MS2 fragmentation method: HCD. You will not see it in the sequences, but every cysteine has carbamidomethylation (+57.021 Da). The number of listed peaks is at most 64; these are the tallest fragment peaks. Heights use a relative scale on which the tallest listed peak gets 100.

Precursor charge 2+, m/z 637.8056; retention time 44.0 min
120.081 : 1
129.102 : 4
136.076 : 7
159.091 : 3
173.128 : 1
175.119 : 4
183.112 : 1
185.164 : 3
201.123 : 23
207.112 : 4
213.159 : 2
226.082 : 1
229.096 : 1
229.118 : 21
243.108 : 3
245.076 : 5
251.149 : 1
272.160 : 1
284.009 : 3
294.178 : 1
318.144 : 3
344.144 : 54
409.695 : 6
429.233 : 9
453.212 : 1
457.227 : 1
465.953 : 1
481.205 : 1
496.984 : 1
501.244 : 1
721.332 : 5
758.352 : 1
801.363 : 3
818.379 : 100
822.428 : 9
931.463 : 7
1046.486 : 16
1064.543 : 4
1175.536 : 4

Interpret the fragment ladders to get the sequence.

Given a precursor m/z of 637.8056 and a charge of 2+, the neutral mass equals 1273.597 Da.

y-ion ladder, read starting at the C-terminus, from H2O plus a proton (19.018):
y1 175.119: +156.101 = R
y3 501.244: +326.125 = a gap consistent with Y + Y
y5 721.332: +220.088 = a gap, perhaps G + Y
y6 818.379: +97.047 = P
y7 931.463: +113.084 = L/I
y8 1046.486: +115.023 = D
y9 1175.536: +129.050 = E
From the last y ion to the intact peptide (MH+): 99.07 = V

Beginning at a proton (1.007), read the b ions from the N-terminus:
b2 229.118: +228.111 = a gap, perhaps D + L/I, or E + V, or M + P
b3 344.144: +115.026 = D
b4 457.227: +113.083 = L/I

Putting the steps together: VEDLP[gap 220.088][gap 326.125]R. This is not a full sequence. Mass does not tell L from I, so L stands for either.

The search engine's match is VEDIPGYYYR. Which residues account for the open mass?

GY weighs 220.085, for the gap of 220.088.
YY weighs 326.127, for the gap of 326.125.
Peptide mass: 1273.598 Da (calculated).

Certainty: high, 99%
Peak assignments:
ion	m/z
y6+	818.379
b3+	344.144
a2+	201.123
b2+	229.118
y8+	1046.486
a4+	429.233
y7+	931.463
imm. Y	136.076
y6++	409.695
ED internal	245.076
y5+	721.332
y9+	1175.536
y1+	175.119
PGY internal	318.144
PGYY internal	481.205
b4+	457.227
y3+	501.244